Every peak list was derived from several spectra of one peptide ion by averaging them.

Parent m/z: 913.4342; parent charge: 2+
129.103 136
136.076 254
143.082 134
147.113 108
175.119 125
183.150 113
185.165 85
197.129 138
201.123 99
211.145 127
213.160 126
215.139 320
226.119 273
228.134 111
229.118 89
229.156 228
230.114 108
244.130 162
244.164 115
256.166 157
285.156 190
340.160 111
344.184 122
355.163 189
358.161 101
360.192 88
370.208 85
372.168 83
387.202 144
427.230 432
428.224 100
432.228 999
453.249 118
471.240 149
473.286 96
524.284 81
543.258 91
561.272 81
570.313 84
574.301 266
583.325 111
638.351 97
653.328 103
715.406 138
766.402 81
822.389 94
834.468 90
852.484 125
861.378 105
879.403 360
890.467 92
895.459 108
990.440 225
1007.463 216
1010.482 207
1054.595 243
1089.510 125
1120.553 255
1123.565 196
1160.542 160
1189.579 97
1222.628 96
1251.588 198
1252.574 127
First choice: VINGFM(+43.99)IQGGGFEPGMK
Est. probability: 0.99
Modifications: carboxylation on M6 | Calculated mass: 1824.8539 Da
Labelled peaks:
432.228,y4
879.403,y9
1120.553,y11
990.440,y10-17
1007.463,y10
285.156,ING internal
129.103,y1-18
213.160,b2
147.113,y1
822.389,y8
543.258,y5-18
185.165,a2
561.272,y5

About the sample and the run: This one is from Escherichia coli. The fragments were produced by HCD.